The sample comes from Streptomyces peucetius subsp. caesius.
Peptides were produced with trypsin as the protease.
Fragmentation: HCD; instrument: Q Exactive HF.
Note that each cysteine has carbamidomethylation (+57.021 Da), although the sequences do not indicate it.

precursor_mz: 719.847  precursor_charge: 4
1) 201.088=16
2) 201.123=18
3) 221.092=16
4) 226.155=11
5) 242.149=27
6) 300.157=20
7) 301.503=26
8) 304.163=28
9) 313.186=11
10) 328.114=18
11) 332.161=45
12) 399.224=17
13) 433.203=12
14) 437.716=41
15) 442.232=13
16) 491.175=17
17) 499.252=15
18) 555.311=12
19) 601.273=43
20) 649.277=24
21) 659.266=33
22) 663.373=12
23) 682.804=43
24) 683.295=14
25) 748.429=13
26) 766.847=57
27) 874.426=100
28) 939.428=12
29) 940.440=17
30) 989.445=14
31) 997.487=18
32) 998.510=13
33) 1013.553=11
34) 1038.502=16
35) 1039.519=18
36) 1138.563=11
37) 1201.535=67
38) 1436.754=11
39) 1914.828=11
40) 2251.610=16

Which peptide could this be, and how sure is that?
AAVAELQEQGYALPAYPDDPKTDEER [0.99]

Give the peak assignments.
874.43 (y7), 1201.54 (y10), 766.85 (y13++), 332.16 (int(PAY)), 682.80 (y11++), 601.27 (y10++), 437.72 (y7++), 659.27 (int(PAYPDD)), 304.16 (y2), 242.15 (b3), 649.28 (y5), 300.16 (int(VAE)), 328.11 (int(PDD)), 997.49 (b10), 491.18 (int(YPDD)), 940.44 (y16++), 201.09 (int(AE)), 221.09 (int(GY)), 499.25 (int(LQEQ)), 989.45 (y8), 442.23 (b5), 433.20 (y3), 555.31 (b6), 313.19 (b4), 226.16 (int(PK))

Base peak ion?
The peak at m/z 874.426 is the ion y7, which here means the last 7 residues (PKTDEER), charge 1+.

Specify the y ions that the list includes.
y2, y3, y5, y7, y8, y10, y11, y13 and y16.

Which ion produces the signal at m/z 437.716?
The signal at m/z 437.716 corresponds to y7++, namely the last 7 residues (PKTDEER), charge 2+.

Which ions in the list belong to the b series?
b3, b4, b5, b6 and b10.